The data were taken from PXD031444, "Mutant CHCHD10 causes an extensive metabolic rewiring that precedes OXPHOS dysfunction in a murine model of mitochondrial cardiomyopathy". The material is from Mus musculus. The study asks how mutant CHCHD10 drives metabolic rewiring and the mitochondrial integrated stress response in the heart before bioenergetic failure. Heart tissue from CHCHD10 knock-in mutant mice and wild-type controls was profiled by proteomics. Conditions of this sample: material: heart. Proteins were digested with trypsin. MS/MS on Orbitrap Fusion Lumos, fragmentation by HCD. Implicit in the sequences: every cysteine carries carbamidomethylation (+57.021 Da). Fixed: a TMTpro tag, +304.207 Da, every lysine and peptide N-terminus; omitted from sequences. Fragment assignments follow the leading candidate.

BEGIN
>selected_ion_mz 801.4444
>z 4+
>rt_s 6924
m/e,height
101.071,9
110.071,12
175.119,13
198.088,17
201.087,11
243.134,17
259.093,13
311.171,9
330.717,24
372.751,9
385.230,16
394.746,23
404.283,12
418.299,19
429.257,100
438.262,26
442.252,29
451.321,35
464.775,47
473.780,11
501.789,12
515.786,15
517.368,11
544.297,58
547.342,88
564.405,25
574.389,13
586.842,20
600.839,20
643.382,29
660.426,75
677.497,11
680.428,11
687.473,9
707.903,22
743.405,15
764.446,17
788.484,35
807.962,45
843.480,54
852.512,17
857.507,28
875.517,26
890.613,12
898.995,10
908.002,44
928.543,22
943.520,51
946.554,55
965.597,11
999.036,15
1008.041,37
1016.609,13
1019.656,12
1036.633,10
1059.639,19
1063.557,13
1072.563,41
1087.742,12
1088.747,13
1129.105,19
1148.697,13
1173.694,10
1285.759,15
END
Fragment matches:
101.071	Imm-Q
110.071	Imm-H
175.119	y1
201.087	int(EA)
243.134	int(EL)
259.093	int(EE)
418.299	b1
429.257	y8^3
547.342	b2
643.382	y8^2
660.426	b3
707.903	y9^2
764.446	y10^2
788.484	b4
807.962	y11^2
843.480	y12^2
857.507	b5-18
875.517	b5
890.613	y5
898.995	y13-18^2
908.002	y13^2
928.543	b6-18
943.520	y14^2
946.554	b6
999.036	y15-18^2
1008.041	y15^2
1019.656	y6
1059.639	b7
1063.557	y16-18^2
1072.563	y16^2
1129.105	y17^2
1148.697	y7
1285.759	y8
Leading candidate: LELQSALEEAEASLEHEEGKILR - 0.99
Chemical formula: C127[13C]14H234N32[15N]4O47; Monoisotopic mass: 3201.7378 Da; Explained intensity: 64%; Backbone bonds with an ion: 19 of 22; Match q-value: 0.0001
Likely co-fragmented peptide: VIHDNFGIVEGLMTTVHAITATQK (4+, m/z 801.70): y1 451.321, b2 517.368, y3 680.428, y5 852.512, y6 965.597, y7 1036.633, y8 1173.694